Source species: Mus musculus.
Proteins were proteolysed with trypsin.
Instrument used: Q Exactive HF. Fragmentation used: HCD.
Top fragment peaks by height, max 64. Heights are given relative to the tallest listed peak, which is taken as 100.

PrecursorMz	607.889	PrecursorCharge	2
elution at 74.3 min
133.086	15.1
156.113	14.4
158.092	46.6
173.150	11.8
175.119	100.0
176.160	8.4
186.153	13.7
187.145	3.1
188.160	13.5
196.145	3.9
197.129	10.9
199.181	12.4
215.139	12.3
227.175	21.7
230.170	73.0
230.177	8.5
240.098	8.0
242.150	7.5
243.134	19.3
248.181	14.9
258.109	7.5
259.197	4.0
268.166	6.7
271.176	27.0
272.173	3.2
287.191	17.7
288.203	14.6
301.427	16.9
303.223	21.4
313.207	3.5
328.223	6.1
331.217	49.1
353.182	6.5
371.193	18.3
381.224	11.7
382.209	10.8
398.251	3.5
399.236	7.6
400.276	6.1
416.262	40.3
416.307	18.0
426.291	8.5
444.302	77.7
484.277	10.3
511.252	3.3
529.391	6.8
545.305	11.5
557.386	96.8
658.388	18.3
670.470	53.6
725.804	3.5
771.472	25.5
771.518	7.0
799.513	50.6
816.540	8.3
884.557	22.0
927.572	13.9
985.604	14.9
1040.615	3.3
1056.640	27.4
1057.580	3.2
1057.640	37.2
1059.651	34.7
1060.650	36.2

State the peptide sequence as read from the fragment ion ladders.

Precursor at m/z 607.889 and 2+, hence neutral mass 1213.763 Da.

Starting from water plus a proton (19.018), the y series reads from the C-terminus:
y1 175.119: +156.101 = R
y2 288.203: +113.084 = L/I
y3 416.262: +128.059 = Q
y4 545.305: +129.043 = E
y5 658.388: +113.083 = L/I
y6 771.472: +113.084 = L/I
y7 884.557: +113.085 = L/I
From the last y ion to the whole peptide (MH+): 330.21 = T with the terminal +229.16

b ladder from the N-terminus, baseline proton = 1.007:
b1 331.217: +330.210 = T with the terminal +229.16
b2 444.302: +113.085 = L/I
b3 557.386: +113.084 = L/I
b4 670.470: +113.084 = L/I
b5 799.513: +129.043 = E
b6 927.572: +128.059 = Q
From: last b ion; to: whole peptide (MH+ - H2O); difference: 269.19 = possibly L/I + R (order not shown)

[TMT6plex]-TIILEQLR, calculated mass 1213.760 Da, is the peptide that was matched. Caveat: nothing in these steps tells L from I.

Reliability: 99%
Peaks accounted for:
m/z 175.12: y1
m/z 557.39: b3
m/z 444.30: b2
m/z 230.17: whole tag
m/z 670.47: b4
m/z 799.51: b5
m/z 331.22: b1
m/z 158.09: y1-NH3
m/z 416.26: y3
m/z 271.18: y2-NH3
m/z 771.47: y6
m/z 884.56: y7
m/z 227.18: int II
m/z 303.22: a1
m/z 243.13: int LE
m/z 371.19: int LEQ
m/z 658.39: y5
m/z 416.31: a2
m/z 288.20: y2
m/z 927.57: b6
m/z 199.18: int II-CO
m/z 215.14: int LE-CO
m/z 545.31: y4
m/z 484.28: int ILEQ
m/z 426.29: b2-H2O
m/z 240.10: int EQ-H2O
m/z 399.24: y3-NH3
m/z 258.11: int EQ
m/z 242.15: int QL
m/z 771.52: a5
m/z 529.39: a3
m/z 353.18: int LEQ-H2O
m/z 398.25: y3-H2O